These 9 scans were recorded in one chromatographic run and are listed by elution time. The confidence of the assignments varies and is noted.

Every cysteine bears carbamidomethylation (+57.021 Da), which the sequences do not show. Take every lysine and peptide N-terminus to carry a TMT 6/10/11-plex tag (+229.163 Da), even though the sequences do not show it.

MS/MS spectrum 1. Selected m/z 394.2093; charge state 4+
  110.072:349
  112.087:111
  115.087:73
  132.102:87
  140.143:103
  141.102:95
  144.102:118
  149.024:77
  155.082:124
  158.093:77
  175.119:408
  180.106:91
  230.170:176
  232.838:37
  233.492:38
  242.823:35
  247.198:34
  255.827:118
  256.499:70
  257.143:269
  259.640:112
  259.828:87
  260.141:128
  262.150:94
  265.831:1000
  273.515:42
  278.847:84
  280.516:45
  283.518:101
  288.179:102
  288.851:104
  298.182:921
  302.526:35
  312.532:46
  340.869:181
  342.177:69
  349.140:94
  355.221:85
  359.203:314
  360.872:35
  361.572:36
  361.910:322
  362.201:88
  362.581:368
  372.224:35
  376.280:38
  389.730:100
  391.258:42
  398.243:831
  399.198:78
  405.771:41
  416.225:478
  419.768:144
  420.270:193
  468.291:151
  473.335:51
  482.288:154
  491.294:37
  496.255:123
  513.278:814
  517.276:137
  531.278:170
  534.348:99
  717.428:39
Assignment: RRPSS(ph)PAPGPSR
Chance of being right: 90%
Could also be: RRPS(ph)SPAPGPSR - 10%
The doubt is over which residue is modified.
Matched intensity: 41%
Fragment ions, taking the likeliest candidate: 112.09 imm R-17, 158.09 y1-17, 175.12 y1, 180.11 y3(2+), 230.17 whole tag, 242.82 b4(3+), 257.14 y5(2+), 262.15 y2, 342.18 y3-17, 355.22 b4-17(2+), 359.20 y3, 398.24 b5-98(2+), 399.20 y4-17, 416.23 y4, 482.29 b7-98(2+), 496.26 y5-17, 513.28 y5, 531.28 b7(2+)

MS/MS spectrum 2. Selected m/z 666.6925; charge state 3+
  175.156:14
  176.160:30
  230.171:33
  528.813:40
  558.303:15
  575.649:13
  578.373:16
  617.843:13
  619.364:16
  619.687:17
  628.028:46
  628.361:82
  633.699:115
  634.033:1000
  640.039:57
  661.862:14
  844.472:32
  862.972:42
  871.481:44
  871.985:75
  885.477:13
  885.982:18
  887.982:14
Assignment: S(ph)KERDHETTK
Chance of being right: 90%
Matched intensity: 65%; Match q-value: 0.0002
Fragment ions: 230.17 whole tag, 528.81 b5-98(2+), 558.30 y7(2+), 578.37 y3, 634.03 parent-98(3+), 661.86 b7-98(2+), 844.47 y5

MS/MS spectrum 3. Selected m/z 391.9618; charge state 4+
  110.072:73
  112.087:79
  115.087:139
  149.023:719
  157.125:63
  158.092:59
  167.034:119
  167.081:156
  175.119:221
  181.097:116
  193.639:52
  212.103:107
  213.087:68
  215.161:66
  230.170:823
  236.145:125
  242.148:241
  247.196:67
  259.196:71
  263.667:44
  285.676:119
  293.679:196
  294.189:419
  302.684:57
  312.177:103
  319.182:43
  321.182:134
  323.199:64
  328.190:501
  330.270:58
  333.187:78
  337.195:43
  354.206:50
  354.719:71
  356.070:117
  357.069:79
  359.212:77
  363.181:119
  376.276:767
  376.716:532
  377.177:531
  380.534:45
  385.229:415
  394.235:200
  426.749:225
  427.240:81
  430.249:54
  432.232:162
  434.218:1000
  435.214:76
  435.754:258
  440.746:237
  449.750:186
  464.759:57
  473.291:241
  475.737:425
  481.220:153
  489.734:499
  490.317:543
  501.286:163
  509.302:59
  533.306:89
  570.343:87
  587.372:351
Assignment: EARS(ph)PQPNK
Chance of being right: 99%
Matched intensity: 48%; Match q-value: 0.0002
Fragment ions: 112.09 imm R-17, 212.10 internal PN, 230.17 whole tag, 285.68 y3-17(2+), 293.68 b3(2+), 294.19 y3(2+), 328.19 b4-98(2+), 359.21 b1, 376.28 y1, 376.72 b5-98(2+), 377.18 b4(2+), 430.25 b2, 440.75 b6-98(2+), 473.29 y2-17, 481.22 b6-17(2+), 489.73 b6(2+), 490.32 y2, 570.34 y3-17, 587.37 y3

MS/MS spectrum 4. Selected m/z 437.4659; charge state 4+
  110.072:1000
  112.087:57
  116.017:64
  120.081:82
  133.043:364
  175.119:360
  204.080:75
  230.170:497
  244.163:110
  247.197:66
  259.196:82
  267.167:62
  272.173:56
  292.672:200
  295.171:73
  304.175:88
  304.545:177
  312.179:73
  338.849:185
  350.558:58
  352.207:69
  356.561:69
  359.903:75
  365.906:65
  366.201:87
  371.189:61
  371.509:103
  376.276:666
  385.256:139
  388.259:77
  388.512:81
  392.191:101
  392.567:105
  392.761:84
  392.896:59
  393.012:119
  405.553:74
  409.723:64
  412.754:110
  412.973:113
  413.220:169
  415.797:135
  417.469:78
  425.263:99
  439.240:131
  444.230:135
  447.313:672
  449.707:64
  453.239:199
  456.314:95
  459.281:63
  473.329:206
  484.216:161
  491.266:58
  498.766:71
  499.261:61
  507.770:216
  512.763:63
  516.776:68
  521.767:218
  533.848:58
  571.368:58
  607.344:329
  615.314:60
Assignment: RES(ph)FSSHCAK
Chance of being right: 95%
Matched intensity: 51%; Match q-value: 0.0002
Fragment ions: 110.07 imm H, 112.09 imm R-17, 120.08 imm F, 133.04 imm C(cam), 230.17 whole tag, 292.67 b3-98(2+), 304.18 y3(2+), 366.20 b4-98(2+), 376.28 y1, 409.72 b5-98(2+), 412.97 parent-98(4+), 413.22 parent-98(4+) 13C, 447.31 y2, 449.71 b5-18(2+), 453.24 b6-98(2+), 521.77 b7-98(2+), 607.34 y3

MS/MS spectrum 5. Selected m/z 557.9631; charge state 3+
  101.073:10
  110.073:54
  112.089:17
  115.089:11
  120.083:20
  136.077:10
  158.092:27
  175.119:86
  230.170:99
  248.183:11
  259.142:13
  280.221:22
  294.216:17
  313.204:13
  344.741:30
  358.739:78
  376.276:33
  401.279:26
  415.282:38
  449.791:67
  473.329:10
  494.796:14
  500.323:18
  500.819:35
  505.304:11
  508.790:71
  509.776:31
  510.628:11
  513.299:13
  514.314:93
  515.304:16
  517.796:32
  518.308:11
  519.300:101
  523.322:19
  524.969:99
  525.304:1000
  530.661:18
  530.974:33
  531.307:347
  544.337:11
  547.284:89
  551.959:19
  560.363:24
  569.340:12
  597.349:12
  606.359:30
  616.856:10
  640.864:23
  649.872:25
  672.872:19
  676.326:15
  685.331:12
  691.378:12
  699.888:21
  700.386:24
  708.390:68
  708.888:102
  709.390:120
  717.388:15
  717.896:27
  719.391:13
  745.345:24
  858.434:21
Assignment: KELS(ph)EPSSTR
Chance of being right: 99%
Matched intensity: 51%
Fragment ions: 158.09 y1-17, 175.12 y1, 230.17 whole tag, 259.14 y2-17, 294.22 b1(2+), 358.74 b2(2+), 415.28 b3(2+), 449.79 b4-98(2+), 514.31 b5-98(2+), 525.30 parent-98(3+), 547.28 y5, 551.96 parent-18(3+), 606.36 b7-98(2+), 649.87 b8-98(2+), 676.33 y6, 745.35 y7-98, 858.43 y8-98

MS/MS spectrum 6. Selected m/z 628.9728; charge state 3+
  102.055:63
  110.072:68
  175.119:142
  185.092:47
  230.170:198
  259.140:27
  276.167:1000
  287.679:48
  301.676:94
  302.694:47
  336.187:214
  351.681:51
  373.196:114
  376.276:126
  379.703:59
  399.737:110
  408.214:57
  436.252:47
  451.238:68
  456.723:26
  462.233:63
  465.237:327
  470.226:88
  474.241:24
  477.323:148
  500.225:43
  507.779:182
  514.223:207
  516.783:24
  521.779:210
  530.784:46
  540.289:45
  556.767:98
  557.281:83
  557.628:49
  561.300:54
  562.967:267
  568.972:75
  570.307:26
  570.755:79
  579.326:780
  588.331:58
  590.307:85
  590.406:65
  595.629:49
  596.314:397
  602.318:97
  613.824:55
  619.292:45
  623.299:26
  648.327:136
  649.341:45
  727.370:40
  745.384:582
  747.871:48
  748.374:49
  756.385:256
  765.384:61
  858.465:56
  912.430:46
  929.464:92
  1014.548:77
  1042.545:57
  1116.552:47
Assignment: RSES(ph)SGNLPSVADTR
Chance of being right: 95%
Matched intensity: 61%; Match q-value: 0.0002
Fragment ions: 102.06 imm E, 175.12 y1, 185.09 internal PS, 230.17 whole tag, 259.14 y2-17, 276.17 y2, 301.68 b3(2+), 336.19 b4-98(2+), 373.20 y7(2+), 379.70 b5-98(2+), 408.21 b6-98(2+), 462.23 y4, 465.24 b7-98(2+), 470.23 internal PSVAD, 514.22 b7(2+), 521.78 b8-98(2+), 561.30 y5, 570.31 b9-98(2+), 596.31 parent-98(3+), 613.82 b10-98(2+), 619.29 b9(2+), 623.30 parent-17(3+), 648.33 y6, 727.37 y7-18, 745.38 y7, 747.87 b12(2+), 748.37 b12(2+) 13C, 756.39 b13-98(2+), 858.47 y8, 929.46 b7-98, 1042.55 b8-98, 1116.55 y11

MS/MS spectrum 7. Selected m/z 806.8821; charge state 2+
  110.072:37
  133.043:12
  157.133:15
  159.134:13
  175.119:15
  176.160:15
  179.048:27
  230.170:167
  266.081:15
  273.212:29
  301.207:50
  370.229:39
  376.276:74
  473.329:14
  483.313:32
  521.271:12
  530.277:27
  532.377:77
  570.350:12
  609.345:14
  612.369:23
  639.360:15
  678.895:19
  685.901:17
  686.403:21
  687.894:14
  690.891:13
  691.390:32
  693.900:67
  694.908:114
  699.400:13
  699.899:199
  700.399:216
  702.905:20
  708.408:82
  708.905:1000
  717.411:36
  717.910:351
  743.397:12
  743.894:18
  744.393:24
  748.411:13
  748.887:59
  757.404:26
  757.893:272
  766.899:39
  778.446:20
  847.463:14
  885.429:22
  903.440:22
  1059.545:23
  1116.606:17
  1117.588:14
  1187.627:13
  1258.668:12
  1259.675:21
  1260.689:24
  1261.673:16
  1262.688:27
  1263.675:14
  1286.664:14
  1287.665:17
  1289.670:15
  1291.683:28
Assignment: AS(ph)LSS(ph)MDRK
Chance of being right: 80%
Could also be: ASLS(ph)S(ph)MDRK - 15%
The doubt is over which residue is modified.
Fragment ions, taking the likeliest candidate: 230.17 whole tag, 273.21 a1, 301.21 b1, 370.23 b2-98, 376.28 y1, 483.31 b3-98, 532.38 y2, 570.35 b4-98, 757.89 parent-98(2+), 778.45 y4, 847.46 y5-98

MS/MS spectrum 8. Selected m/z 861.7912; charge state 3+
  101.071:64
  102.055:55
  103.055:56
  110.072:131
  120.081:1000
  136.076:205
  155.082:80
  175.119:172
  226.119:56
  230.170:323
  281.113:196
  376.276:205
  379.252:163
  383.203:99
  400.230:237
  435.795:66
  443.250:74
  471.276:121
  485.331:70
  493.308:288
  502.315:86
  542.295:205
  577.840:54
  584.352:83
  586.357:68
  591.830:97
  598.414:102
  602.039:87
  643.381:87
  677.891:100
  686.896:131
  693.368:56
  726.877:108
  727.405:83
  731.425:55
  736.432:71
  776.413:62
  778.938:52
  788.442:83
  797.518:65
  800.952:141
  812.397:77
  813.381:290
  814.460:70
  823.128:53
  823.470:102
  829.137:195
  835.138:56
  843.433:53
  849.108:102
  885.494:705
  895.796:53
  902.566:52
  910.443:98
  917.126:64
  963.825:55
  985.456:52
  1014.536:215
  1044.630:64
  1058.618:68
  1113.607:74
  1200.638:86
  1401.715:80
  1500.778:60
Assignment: KTS(ph)LDVSNSVEPGFLAPGAR
Chance of being right: 80%
Could also be: KT(ph)SLDVSNSVEPGFLAPGAR - 20%
The doubt is over which residue is modified.
Fragment ions, taking the likeliest candidate: 102.06 imm E, 120.08 imm F, 155.08 internal PG, 175.12 y1, 226.12 internal APG, 230.17 whole tag, 379.25 b3-98(2+), 383.20 y4-17, 400.23 y4, 435.80 b4-98(2+), 443.25 y9(2+), 493.31 b5-98(2+), 542.30 b5(2+), 584.35 y6, 586.36 b7-98(2+), 591.83 b6(2+), 643.38 b8-98(2+), 686.90 b9-98(2+), 726.88 b9-18(2+), 731.43 y7, 736.43 b10-98(2+), 776.41 b10-18(2+), 788.44 y8, 800.95 b11-98(2+), 829.14 parent-98(3+), 885.49 y9, 1014.54 y10, 1113.61 y11, 1200.64 y12, 1401.72 y14, 1500.78 y15

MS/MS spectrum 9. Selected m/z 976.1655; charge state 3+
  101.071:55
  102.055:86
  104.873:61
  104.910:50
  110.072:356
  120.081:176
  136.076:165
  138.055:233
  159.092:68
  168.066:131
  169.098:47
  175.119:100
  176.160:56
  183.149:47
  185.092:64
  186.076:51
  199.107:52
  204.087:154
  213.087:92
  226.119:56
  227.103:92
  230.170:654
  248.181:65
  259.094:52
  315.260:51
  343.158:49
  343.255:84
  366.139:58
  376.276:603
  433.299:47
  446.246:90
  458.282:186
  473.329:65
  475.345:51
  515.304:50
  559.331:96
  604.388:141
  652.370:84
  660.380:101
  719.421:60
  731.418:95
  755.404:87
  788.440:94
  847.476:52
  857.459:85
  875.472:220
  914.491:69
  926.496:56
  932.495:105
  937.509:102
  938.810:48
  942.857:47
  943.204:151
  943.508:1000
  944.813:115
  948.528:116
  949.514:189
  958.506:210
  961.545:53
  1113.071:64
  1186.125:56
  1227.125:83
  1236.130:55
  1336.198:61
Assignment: LDGENIYIRHS(ph)NLMLEDLDK
Chance of being right: 90%
Matched intensity: 48%; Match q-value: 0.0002
Fragment ions: 102.06 imm E, 110.07 imm H, 136.08 imm Y, 230.17 whole tag, 315.26 a1, 343.26 b1, 376.28 y1, 458.28 b2, 515.30 b3, 604.39 y3, 652.37 b9(2+), 719.42 y4, 755.40 b11-98(2+), 943.51 parent-98(3+), 961.55 y6, 1113.07 b17-98(2+), 1186.13 y18-98(2+), 1227.13 b19-98(2+)

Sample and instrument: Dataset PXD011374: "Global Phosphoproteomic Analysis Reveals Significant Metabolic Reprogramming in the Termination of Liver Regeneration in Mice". The biological source of the sample is Mus musculus. The sample: material: liver; extract: phosphopeptides (IMAC enrichment). Enzyme used for proteolysis: trypsin. The instrument in this experiment was Q Exactive Plus; ions were fragmented by HCD.